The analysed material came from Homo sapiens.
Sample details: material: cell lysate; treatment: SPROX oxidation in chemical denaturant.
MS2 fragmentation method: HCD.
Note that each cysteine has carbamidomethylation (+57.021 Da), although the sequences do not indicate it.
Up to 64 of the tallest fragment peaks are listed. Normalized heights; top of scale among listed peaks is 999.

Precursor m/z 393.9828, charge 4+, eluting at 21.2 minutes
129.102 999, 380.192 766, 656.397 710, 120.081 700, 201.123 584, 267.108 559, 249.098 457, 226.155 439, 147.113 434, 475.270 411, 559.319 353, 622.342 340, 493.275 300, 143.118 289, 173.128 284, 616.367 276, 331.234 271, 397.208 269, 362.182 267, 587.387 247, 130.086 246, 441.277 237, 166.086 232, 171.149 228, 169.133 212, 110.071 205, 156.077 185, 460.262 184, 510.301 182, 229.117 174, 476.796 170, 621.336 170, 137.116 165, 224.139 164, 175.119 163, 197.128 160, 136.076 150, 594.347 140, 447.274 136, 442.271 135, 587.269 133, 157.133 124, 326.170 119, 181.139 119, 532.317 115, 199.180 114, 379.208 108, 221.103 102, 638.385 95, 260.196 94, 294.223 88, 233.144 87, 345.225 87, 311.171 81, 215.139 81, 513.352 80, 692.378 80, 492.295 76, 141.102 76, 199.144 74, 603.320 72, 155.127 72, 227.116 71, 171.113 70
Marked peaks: y(1) +K 147.113, y(2) +I 260.196, y(3) +A 331.234, y(6) +PVE 656.397, y(8)^2+ +PK 441.277, y(9)^2+ +A 476.796, b(2) +EH 267.108, b(3) +I 380.192, b(4) +I 493.275, b(5) +Q 621.336, b(5)^2+ 311.171, b(6) +A 692.378, y(1)-H2O 129.102, y(1)-NH3 130.086, y(4)-H2O 442.271, y(6)-H2O 638.385, b(2)-H2O 249.098, b(3)-H2O 362.182, b(4)-H2O 475.270, b(5)-H2O 603.320, int PVE 326.170, int PVEA 397.208, int HIIQ 492.295, Imm-H 110.071
Peptide: EHIIQAPKPVEAIK
Probability: 0.99
Other candidates: n/a
Modifications: none
Chemical formula: C72H121N19O20
Calculated mass: 1571.9035 Da
Precursor mass error: -0.9 ppm
Share of listed intensity explained: 49%
Neutral mass: 1571.902 Da
Order not fixed by the main ion series: E1-H2, P7-K8, P9-E11